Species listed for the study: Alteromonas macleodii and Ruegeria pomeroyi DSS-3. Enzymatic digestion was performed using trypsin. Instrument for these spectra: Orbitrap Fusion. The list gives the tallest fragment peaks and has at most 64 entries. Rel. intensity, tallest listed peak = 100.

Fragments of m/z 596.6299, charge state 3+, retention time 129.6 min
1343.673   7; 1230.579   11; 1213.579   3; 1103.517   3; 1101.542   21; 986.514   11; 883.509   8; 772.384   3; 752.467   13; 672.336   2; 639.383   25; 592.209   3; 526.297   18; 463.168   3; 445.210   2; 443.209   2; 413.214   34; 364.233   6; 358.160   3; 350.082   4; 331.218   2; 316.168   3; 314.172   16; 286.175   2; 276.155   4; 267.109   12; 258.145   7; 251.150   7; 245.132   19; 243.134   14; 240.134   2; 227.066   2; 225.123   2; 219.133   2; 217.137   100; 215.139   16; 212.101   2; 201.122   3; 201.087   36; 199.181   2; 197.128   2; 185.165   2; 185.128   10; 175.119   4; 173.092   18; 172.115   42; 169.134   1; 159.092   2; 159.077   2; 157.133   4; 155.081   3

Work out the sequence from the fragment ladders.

The precursor's neutral mass is 1786.868 Da, given m/z 596.6299 and charge 3+.

The y-ion series, read from the C-terminus, with a start of 19.018 (water plus a proton):
y2 276.155: +257.137 = a gap consistent with E + K, or R + T
y3 413.214: +137.059 = H
y4 526.297: +113.083 = L/I
y5 639.383: +113.086 = L/I
y6 752.467: +113.084 = L/I
y7 883.509: +131.042 = M
y8 986.514: +103.005 = C
y9 1101.542: +115.028 = D
y10 1230.579: +129.037 = E
y11 1343.673: +113.094 = L/I
Mass difference, last y ion to MH+: 444.20 = a gap (residues unknown)

From a start of one proton (1.007), the b ions read from the N-terminal end:
b2 245.132: +244.125 = a gap consistent with F + P, or L/I + M
b3 316.168: +71.036 = A
b4 445.210: +129.042 = E

Combined: <244.125>AELEDCMLLLH<257.137>. These steps give only the mass of each gap. L = Leu or Ile.

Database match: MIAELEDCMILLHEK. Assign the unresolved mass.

244.125 Da is MI, whose residues add up to 244.125.
257.137 Da is EK, whose residues add up to 257.138.
Peptide mass: 1786.867 Da (calculated).

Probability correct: 0.99
Fragment ions: 157.13 [internal IA-CO], 173.09 [internal AE-CO], 185.13 [internal IA], 201.09 [internal AE], 215.14 [internal EL-CO], 217.14 [a2], 225.12 [internal EL-H2O], 243.13 [internal EL], 245.13 [b2], 251.15 [internal LH], 258.15 [y2-H2O], 267.11 [internal HE], 276.16 [y2], 314.17 [internal IAE], 316.17 [b3], 350.08 [internal DCM], 358.16 [internal LED], 364.23 [internal LLH], 413.21 [y3], 445.21 [b4], 463.17 [internal DCMI], 526.30 [y4], 639.38 [y5], 672.34 [y11 2+], 752.47 [y6], 772.38 [y13 2+], 883.51 [y7], 986.51 [y8], 1101.54 [y9], 1230.58 [y10], 1343.67 [y11]